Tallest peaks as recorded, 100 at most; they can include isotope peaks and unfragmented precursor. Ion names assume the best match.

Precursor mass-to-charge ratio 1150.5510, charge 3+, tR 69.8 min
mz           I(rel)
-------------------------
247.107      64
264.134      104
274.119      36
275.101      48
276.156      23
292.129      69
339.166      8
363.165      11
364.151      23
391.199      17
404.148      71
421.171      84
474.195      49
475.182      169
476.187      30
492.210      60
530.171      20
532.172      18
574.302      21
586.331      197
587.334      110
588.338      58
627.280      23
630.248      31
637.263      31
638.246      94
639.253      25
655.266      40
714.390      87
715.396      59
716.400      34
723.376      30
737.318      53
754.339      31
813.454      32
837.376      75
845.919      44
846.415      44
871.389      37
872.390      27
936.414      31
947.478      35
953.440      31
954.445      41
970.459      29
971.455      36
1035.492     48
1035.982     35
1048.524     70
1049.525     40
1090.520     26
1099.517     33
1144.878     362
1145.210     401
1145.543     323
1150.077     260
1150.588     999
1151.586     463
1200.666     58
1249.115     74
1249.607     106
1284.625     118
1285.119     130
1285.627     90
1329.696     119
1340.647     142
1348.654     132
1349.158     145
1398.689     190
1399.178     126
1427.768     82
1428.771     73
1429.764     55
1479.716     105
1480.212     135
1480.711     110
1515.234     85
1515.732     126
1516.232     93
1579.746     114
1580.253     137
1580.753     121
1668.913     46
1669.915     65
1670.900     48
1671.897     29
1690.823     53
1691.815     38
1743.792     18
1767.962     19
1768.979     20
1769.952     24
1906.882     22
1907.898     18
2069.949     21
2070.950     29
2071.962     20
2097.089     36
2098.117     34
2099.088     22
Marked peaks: 276.156 [y2] | 947.478 [y8] | 1048.524 [y9] | 574.302 [y10(2+)] | 1690.823 [y15] | 845.919 [y15(2+)] | 1906.882 [y17] | 2069.949 [y18] | 1035.492 [y18(2+)] | 1099.517 [y19(2+)] | 1249.115 [y22(2+)] | 1284.625 [y23(2+)] | 1348.654 [y24(2+)] | 1515.234 [y27(2+)] | 1579.746 [y28(2+)] | 292.129 [b2] | 421.171 [b3] | 492.210 [b4] | 655.266 [b5] | 754.339 [b6] | 953.440 [b8] | 1479.716 [b26(2+)] | 1090.520 [y19-H2O(2+)] | 274.119 [b2-H2O] | 275.101 [b2-NH3] | 404.148 [b3-NH3] | 474.195 [b4-H2O] | 475.182 [b4-NH3] | 637.263 [b5-H2O] | 638.246 [b5-NH3] | 737.318 [b6-NH3] | 936.414 [b8-NH3] | 871.389 [b15-H2O(2+)] | 264.134 [a2] | 627.280 [a5] | 1144.878 [precursor-NH3(3+)] | 364.151 [int. YEA] | 391.199 [int. YVQ] | 476.187 [b4-NH3+i] | 639.253 [b5-NH3+i] | 846.415 [y15(2+)+i] | 1049.525 [y9+i] | 1145.210 [precursor-NH3(3+)+i] | 1145.543 [precursor-NH3(3+)+2i] | 1249.607 [y22(2+)+i] | 1285.119 [y23(2+)+i] | 1285.627 [y23(2+)+2i] | 1349.158 [y24(2+)+i] | 1480.212 [b26(2+)+i] | 1480.711 [b26(2+)+2i] | 1515.732 [y27(2+)+i] | 1516.232 [y27(2+)+2i] | 1580.253 [y28(2+)+i] | 1580.753 [y28(2+)+2i] | 1691.815 [y15+i] | 1907.898 [y17+i] | 2070.950 [y18+i] | 2071.962 [y18+2i]
Matches:
1) QYEAYVQALEGKYTDLNSNDVTGLRESEEK [99%]
Modifications: none; Formula: C148H229N39O56; Monoisotopic mass: 3448.6270 Da; Error: +1.2 ppm; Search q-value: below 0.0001; Protein match: Pre-mRNA-splicing regulator WTAP (Wtap, Q9ER69); Position in protein: 32-61; Order taken from the database: Q1-Y2, L9-G11, T14-D15, L16-D20, G23-E26, S27-E28, E29-K30

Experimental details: The sample analysed here came from Mus musculus. The sample: material: nuclear extract; extract: GFP-trap immunoprecipitate. Enzyme: trypsin. The fragmentation method was HCD, and the measurements were made on Q Exactive HF-X.